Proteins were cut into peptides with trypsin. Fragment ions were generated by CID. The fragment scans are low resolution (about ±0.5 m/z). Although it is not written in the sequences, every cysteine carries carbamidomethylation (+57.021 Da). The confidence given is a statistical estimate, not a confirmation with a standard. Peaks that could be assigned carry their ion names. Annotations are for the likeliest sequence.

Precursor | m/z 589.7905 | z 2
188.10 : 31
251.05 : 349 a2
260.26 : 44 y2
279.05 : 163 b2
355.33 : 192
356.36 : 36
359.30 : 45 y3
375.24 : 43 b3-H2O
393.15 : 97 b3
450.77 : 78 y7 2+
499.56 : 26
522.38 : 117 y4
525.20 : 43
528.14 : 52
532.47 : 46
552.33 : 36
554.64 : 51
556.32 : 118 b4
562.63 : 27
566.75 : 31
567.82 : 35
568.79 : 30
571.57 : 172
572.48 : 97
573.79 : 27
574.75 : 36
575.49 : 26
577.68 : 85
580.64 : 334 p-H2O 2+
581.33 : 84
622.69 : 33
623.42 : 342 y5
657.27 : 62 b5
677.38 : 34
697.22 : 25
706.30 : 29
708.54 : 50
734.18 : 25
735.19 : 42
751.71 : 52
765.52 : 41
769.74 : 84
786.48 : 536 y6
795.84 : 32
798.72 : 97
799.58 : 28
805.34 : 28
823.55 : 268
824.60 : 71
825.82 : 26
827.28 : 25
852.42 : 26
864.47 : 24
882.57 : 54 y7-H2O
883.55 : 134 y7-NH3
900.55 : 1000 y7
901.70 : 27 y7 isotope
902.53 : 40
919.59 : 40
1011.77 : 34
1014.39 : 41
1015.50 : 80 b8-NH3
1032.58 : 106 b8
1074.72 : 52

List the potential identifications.
* DYNYTYVIK	0.99

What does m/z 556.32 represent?
The m/z 556.32 peak is b4, meaning the first 4 residues (DYNY), charge 1+.

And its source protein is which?
Bifunctional autolysin (atl, P0C5Z8), residues 945 to 953 (shared; other genes: 16).

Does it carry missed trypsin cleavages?
None.